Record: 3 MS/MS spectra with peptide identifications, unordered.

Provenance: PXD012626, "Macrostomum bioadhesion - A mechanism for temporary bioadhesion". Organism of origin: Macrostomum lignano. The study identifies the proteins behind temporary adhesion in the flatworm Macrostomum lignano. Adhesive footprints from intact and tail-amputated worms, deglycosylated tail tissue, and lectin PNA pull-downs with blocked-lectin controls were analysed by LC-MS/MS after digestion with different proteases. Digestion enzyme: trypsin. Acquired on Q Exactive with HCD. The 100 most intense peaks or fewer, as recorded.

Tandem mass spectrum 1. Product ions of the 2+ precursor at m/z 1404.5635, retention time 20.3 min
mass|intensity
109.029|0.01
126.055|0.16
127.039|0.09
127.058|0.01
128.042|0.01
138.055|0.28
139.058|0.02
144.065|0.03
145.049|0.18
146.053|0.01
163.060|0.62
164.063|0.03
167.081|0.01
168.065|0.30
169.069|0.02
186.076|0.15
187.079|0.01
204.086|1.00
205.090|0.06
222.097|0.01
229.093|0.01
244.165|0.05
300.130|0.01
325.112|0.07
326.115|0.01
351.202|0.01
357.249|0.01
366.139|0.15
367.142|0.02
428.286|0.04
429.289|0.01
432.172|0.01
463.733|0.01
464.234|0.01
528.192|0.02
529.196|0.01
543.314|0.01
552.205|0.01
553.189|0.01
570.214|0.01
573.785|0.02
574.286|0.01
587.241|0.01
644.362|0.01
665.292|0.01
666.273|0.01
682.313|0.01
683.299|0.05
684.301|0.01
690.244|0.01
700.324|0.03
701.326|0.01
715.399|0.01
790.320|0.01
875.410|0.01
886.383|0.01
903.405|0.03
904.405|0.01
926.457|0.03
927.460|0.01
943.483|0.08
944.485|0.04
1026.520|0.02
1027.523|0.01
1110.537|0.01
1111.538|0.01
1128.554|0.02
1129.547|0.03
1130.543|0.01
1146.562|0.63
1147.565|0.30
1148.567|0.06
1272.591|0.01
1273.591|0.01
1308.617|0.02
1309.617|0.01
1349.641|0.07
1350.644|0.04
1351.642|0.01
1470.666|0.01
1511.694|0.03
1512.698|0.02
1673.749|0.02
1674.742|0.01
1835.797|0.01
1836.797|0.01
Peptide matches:
1. NN[Glycan:HexNAc2Hex9]ATDALPK: highly likely, 90%
Modified residues: an N-glycan of composition HexNAc2Hex9 on N2
Theoretical neutral mass: 2807.1112 Da
Precursor error: +0.4 ppm
Order not fixed by the main ion series: N1-A3, P8-K9
What each peak is: 204.09 [HexNAc oxonium] | 1146.56 [Y1] | 1147.57 [Y1 M+1] | 168.07 [HexNAc-2H2O oxonium] | 138.06 [HexNAc fragment oxonium] | 366.14 [HexHexNAc oxonium] | 186.08 [HexNAc-H2O oxonium] | 943.48 [Y0] | 1349.64 [Y2] | 205.09 [HexNAc oxonium M+1] | 1148.57 [Y1 M+2] | 683.30 [b7-NH3] | 244.17 [y2] | 1350.64 [Y2 M+1] | 428.29 [y4] | 944.49 [Y0 M+1] | 700.32 [b7] | 1511.69 [Y3] | 144.07 [HexNAc fragment oxonium] | 528.19 [Hex2HexNAc oxonium] | 1512.70 [Y3 M+1] | 573.79 [Y1++] | 1673.75 [Y4] | 367.14 [HexHexNAc oxonium M+1] | 139.06 [HexNAc fragment oxonium M+1] | 169.07 [HexNAc-2H2O oxonium M+1] | 543.31 [y5] | 587.24 [b6] | 684.30 [b7-NH3 M+1] | 570.21 [b6-NH3] | 357.25 [y3] | 1674.74 [Y4 M+1] | 644.36 [y6] | 1351.64 [Y2 M+2] | 429.29 [y4 M+1] | 701.33 [b7 M+1] | 574.29 [Y1++ M+1] | 187.08 [HexNAc-H2O oxonium M+1] | 529.20 [Hex2HexNAc oxonium M+1]

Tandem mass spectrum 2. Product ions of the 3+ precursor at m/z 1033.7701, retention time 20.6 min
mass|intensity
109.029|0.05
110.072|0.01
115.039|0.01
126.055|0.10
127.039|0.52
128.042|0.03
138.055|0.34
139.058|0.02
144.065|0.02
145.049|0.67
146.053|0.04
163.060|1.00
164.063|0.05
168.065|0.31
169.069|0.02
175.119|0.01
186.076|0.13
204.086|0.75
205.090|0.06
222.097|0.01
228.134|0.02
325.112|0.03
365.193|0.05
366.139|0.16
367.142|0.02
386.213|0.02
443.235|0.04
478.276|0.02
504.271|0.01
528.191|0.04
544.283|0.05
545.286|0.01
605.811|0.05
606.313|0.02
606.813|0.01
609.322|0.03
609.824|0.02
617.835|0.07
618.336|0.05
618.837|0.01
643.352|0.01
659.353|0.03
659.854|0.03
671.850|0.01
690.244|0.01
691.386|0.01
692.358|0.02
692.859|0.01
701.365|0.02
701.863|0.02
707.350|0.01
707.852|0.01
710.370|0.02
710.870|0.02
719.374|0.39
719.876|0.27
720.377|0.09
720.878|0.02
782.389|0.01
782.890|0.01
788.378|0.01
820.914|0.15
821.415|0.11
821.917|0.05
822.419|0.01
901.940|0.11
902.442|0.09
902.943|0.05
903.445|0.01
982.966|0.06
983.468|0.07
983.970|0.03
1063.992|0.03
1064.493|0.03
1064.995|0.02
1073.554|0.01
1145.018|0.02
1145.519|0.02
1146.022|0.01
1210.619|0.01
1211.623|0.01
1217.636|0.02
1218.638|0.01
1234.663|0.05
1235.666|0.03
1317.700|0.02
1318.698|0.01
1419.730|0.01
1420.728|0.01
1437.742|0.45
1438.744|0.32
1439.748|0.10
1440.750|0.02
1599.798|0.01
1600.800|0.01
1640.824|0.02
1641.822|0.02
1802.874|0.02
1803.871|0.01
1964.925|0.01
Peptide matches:
1. VQHLN[Glycan:HexNAc2Hex9]VTGPNR: highly likely, 90%
Modified residues: an N-glycan of composition HexNAc2Hex9 on N5
Theoretical neutral mass: 3098.2920 Da
Precursor error: -1.1 ppm
Order not fixed by the main ion series: V1-Q2, P9-N10
What each peak is: 204.09 [HexNAc oxonium] | 1437.74 [Y1] | 719.37 [Y1++] | 138.06 [HexNAc fragment oxonium] | 1438.74 [Y1 M+1] | 168.07 [HexNAc-2H2O oxonium] | 719.88 [Y1++ M+1] | 366.14 [HexHexNAc oxonium] | 820.91 [Y2++] | 186.08 [HexNAc-H2O oxonium] | 821.42 [Y2++ M+1] | 901.94 [Y3++] | 1439.75 [Y1 M+2] | 720.38 [Y1++ M+2] | 902.44 [Y3++ M+1] | 617.84 [Y0++] | 983.47 [Y4++ M+1] | 982.97 [Y4++] | 205.09 [HexNAc oxonium M+1] | 1234.66 [Y0] | 544.28 [y5] | 821.92 [Y2++ M+2] | 365.19 [b3] | 618.34 [Y0++ M+1] | 902.94 [Y3++ M+2] | 528.19 [Hex2HexNAc oxonium] | 443.24 [y4] | 983.97 [Y4++ M+2] | 1063.99 [Y5++] | 1235.67 [Y0 M+1] | 1064.49 [Y5++ M+1] | 144.07 [HexNAc fragment oxonium] | 228.13 [b2] | 169.07 [HexNAc-2H2O oxonium M+1] | 478.28 [b4] | 1640.82 [Y2] | 139.06 [HexNAc fragment oxonium M+1] | 367.14 [HexHexNAc oxonium M+1] | 1802.87 [Y3] | 1065.00 [Y5++ M+2] | 1641.82 [Y2 M+1] | 386.21 [y3] | 1440.75 [Y1 M+3] | 720.88 [Y1++ M+3] | 643.35 [y6] | 822.42 [Y2++ M+3] | 110.07 [imm(H)] | 1803.87 [Y3 M+1] | 1964.93 [Y4] | 903.45 [Y3++ M+3] | 175.12 [y1] | 504.27 [y9++] | 545.29 [y5 M+1] | 618.84 [Y0++ M+2]

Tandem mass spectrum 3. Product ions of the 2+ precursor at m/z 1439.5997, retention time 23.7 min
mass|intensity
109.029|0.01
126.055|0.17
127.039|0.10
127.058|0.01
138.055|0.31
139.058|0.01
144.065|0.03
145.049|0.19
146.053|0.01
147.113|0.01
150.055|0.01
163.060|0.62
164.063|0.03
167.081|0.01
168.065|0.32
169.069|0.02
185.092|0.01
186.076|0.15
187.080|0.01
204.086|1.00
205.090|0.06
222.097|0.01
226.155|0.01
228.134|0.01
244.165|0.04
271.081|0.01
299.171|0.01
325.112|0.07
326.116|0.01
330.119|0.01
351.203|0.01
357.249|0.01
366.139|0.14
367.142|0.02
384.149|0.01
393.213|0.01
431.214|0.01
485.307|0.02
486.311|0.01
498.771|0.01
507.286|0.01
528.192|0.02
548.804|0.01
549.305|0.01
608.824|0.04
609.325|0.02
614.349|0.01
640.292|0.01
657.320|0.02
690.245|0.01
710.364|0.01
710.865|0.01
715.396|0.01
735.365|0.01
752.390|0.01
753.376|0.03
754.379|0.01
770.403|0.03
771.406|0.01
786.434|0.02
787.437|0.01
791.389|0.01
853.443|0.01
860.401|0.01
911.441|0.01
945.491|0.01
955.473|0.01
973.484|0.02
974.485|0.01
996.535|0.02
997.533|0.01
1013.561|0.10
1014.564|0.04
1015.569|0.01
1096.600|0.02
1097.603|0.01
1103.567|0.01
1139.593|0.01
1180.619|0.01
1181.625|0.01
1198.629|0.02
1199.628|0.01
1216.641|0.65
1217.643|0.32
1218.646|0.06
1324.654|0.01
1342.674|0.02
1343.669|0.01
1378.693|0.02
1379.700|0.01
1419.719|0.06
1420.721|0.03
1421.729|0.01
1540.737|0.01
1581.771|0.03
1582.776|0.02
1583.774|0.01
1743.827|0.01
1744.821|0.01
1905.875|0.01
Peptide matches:
1. IN[Glycan:HexNAc2Hex9]ATEQLPK: highly likely, 90%
Modified residues: an N-glycan of composition HexNAc2Hex9 on N2
Theoretical neutral mass: 2877.1895 Da
Precursor error: -1.6 ppm
Order not fixed by the main ion series: I1-N2, A3-T4, P8-K9
What each peak is: 204.09 [HexNAc oxonium] | 1216.64 [Y1] | 168.07 [HexNAc-2H2O oxonium] | 1217.64 [Y1 M+1] | 138.06 [HexNAc fragment oxonium] | 186.08 [HexNAc-H2O oxonium] | 366.14 [HexHexNAc oxonium] | 1013.56 [Y0] | 1419.72 [Y2] | 205.09 [HexNAc oxonium M+1] | 1218.65 [Y1 M+2] | 1014.56 [Y0 M+1] | 608.82 [Y1++] | 244.17 [y2] | 1420.72 [Y2 M+1] | 770.40 [b7] | 753.38 [b7-NH3] | 1581.77 [Y3] | 144.07 [HexNAc fragment oxonium] | 528.19 [Hex2HexNAc oxonium] | 657.32 [b6] | 485.31 [y4] | 169.07 [HexNAc-2H2O oxonium M+1] | 786.43 [y7] | 609.33 [Y1++ M+1] | 367.14 [HexHexNAc oxonium M+1] | 1582.78 [Y3 M+1] | 139.06 [HexNAc fragment oxonium M+1] | 1743.83 [Y4] | 614.35 [y5] | 640.29 [b6-NH3] | 771.41 [b7 M+1] | 1421.73 [Y2 M+2] | 187.08 [HexNAc-H2O oxonium M+1] | 1015.57 [Y0 M+2] | 1744.82 [Y4 M+1] | 754.38 [b7-NH3 M+1] | 226.16 [y2-H2O] | 1583.77 [Y3 M+2] | 486.31 [y4 M+1] | 787.44 [y7 M+1]